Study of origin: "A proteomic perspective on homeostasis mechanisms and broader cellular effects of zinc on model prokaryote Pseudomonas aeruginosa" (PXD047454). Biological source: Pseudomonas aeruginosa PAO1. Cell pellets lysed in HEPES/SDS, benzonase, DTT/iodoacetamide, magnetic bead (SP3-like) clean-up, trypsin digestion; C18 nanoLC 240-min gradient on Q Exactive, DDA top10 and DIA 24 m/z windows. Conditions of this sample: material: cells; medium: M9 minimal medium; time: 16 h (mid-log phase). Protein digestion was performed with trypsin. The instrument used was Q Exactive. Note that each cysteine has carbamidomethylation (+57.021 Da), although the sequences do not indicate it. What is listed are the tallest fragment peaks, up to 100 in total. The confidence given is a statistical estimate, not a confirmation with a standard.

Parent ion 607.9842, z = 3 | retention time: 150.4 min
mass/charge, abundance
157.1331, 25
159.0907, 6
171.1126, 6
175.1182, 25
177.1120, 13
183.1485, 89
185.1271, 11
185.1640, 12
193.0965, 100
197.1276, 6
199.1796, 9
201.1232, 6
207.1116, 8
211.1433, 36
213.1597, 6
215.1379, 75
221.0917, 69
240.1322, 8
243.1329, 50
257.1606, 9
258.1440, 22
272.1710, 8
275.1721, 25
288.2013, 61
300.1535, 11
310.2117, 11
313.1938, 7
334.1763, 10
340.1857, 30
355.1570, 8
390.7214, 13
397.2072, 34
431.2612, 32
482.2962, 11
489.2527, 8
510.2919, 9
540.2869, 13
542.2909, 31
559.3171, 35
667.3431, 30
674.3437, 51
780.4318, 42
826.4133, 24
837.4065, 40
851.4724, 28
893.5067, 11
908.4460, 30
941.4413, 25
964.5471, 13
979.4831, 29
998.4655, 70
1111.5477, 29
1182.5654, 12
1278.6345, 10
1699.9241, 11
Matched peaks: 275.1721 [y2] | 431.2612 [y4] | 559.3171 [y5] | 674.3437 [y6] | 837.4065 [y7] | 908.4460 [y8] | 979.4831 [y9] | 1278.6345 [y12] | 221.0917 [b2] | 334.1763 [b3] | 257.1606 [y2-H2O] | 258.1440 [y2-NH3] | 542.2909 [y5-NH3] | 193.0965 [a2] | 300.1535 [internal-IEG] | 340.1857 [internal-PIE] | 397.2072 [internal-PIEG] | 510.2919 [internal-PIEGI]
Top candidate: GYLPIEGIAAYDQGVQK
Reliability: 99%
Mods: none; Matched intensity: 41%; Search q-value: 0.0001; Protein's organism: Pseudomonas aeruginosa; Order taken from the database: G1-Y2, P4-I5, E6-I8, G14-V15, Q16-K17
Further peaks fit a co-eluting peptide: ELILGVRPEQIALGDGSAAHDLR/4 at m/z 608.33, with 175.1182 [y1] | 243.1329 [b2] | 288.2013 [y2] | 540.2869 [y4] | 826.4133 [y8] | 941.4413 [y9] | 998.4655 [y10] | 1111.5477 [y11]